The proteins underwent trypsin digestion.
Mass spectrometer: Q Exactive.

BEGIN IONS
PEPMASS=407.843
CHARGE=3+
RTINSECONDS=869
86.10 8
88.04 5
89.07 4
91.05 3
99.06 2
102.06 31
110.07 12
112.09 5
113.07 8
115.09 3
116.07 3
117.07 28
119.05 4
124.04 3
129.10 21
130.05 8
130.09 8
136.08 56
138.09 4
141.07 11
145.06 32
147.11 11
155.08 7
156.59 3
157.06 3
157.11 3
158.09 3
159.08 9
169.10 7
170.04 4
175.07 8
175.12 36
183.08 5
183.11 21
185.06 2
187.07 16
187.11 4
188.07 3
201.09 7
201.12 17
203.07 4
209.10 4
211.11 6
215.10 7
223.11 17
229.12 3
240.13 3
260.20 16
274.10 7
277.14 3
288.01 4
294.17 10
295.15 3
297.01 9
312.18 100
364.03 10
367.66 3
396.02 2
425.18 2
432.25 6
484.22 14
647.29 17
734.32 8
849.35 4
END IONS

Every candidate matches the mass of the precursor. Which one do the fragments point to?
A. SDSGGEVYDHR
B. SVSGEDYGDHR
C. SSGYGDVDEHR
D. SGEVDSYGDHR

SGEVDSYGDHR, labeled D. b and y ions matched to peaks: 4 for A, 6 for B, 4 for C and 11 for D.

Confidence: very strong
Peaks accounted for: y2 = 312.18, imm Y = 136.08, y1 = 175.12, b2 = 145.06, imm E = 102.06, a2 = 117.07, y5 = 647.29, internal-EV-CO = 201.12, internal-GE = 187.07, y4 = 484.22, imm H = 110.07, y2-H2O = 294.17, internal-GE-CO = 159.08, internal-DS-CO = 175.07, y6 = 734.32, b3 = 274.10, internal-VD = 215.10, internal-EV-H2O = 211.11, imm R-NH3 = 112.09, imm D = 88.04, internal-DS = 203.07, internal-VD-CO = 187.11, y7 = 849.35, y2^2 = 156.59, internal-EV = 229.12, y1-H2O = 157.11, y2-NH3 = 295.15, y1-NH3 = 158.09, internal-GE isotope = 188.07, y6^2 = 367.66, y7^2 = 425.18, internal-DS-H2O = 185.06